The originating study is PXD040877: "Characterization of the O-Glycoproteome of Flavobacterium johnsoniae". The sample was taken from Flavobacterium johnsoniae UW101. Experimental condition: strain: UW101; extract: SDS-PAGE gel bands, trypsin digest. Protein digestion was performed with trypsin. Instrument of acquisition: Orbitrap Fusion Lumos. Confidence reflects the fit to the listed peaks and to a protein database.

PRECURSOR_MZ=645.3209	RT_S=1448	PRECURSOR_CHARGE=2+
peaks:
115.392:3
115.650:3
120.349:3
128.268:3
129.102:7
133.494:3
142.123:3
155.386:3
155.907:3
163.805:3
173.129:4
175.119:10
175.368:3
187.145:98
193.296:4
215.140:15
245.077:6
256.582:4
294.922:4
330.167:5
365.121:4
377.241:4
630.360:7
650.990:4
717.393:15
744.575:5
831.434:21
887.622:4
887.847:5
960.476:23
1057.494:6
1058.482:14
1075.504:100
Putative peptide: TIDENSNEVIR (prob. 99%)
PTMs: none
Formula: C52H88N16O22
Share of listed intensity explained: 81%
Bond coverage: 6 of 10
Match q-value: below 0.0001
Neutral mass: 1288.627 Da
Interpreted peaks:
175.12	y1
187.15	a2
215.14	b2
245.08	internal DE
330.17	b3
630.36	y5
717.39	y6
831.43	y7
960.48	y8
1057.49	y9-H2O
1058.48	y9-NH3
1075.50	y9